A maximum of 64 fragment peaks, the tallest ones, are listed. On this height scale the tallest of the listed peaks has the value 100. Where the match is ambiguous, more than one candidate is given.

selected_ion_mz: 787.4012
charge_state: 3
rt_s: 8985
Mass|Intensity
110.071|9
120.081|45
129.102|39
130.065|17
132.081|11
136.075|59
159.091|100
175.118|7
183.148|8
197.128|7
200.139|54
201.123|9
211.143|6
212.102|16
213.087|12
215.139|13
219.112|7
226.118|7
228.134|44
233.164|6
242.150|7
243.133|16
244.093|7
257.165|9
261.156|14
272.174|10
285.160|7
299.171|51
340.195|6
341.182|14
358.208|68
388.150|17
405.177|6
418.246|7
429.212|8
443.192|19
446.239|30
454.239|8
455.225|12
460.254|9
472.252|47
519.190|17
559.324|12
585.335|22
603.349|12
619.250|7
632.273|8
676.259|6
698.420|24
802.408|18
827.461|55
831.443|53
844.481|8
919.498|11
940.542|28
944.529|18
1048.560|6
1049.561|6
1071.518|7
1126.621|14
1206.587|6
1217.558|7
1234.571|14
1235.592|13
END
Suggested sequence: (+57.02)-GLAFIQDPDGYWIEILNPNK, probability 70%
Neutral mass: 2359.182 Da
Assigned peaks: 159.091 (imm W), 358.208 (y3), 136.075 (imm Y), 827.461 (y7), 200.139 (a2), 299.171 (b3), 472.252 (y4), 120.081 (imm F), 228.134 (b2), 129.102 (y1-18), 446.239 (b4), 940.542 (y8), 698.420 (y6), 585.335 (y5), 802.408 (b7), 243.133 (IE internal), 212.102 (NP internal), 341.182 (y3-17), 1126.621 (y9), 1234.571 (b11), 261.156 (y2), 215.139 (IE-28 internal), 559.324 (b5), 213.087 (DP internal), 455.225 (y4-17), 460.254 (AFIQ internal), 454.239 (y4-18), 429.212 (WIE internal), 242.150 (IQ internal), 1071.518 (b10), 219.112 (AF internal), 418.246 (a4), 619.250 (PDGYW internal), 244.093 (QD internal), 340.195 (y3-18)

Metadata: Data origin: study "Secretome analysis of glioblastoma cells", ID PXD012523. Sample origin: Homo sapiens. Proteolysis: trypsin. Recorded with HCD fragmentation (instrument: Q Exactive).